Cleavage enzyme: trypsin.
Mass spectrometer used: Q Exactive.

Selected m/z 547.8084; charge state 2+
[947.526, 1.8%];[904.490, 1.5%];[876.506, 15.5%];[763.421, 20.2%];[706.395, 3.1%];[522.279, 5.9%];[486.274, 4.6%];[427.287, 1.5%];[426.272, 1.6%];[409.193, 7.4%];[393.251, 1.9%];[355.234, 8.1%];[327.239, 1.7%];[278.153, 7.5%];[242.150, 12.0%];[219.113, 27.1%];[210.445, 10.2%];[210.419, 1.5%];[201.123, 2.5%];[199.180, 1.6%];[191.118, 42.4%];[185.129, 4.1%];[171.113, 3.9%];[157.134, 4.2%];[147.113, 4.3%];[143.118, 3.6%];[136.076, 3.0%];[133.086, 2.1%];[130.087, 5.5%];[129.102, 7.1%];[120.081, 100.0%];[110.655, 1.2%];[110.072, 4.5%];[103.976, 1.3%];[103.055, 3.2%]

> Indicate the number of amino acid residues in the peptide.
10 amino acid residues.

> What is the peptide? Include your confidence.
FALGAILMMK (near certain, 99%)

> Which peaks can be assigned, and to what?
{"120.08": "immonium F", "129.10": "y1-H2O", "130.09": "y1-NH3", "143.12": "int. LG-CO", "147.11": "y1", "157.13": "int. AL-CO", "171.11": "int. LG", "185.13": "int. AL", "191.12": "a2", "219.11": "b2", "242.15": "int. ALG", "278.15": "y2", "355.23": "int. LGAI", "409.19": "y3", "522.28": "y4", "706.40": "y6", "763.42": "y7", "876.51": "y8"}

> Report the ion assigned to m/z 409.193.
Ion y3 is the peak at m/z 409.193: the last 3 residues (MMK), charge 1+.

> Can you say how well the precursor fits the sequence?
The calculated m/z is 547.8087, so the error is -0.5 ppm.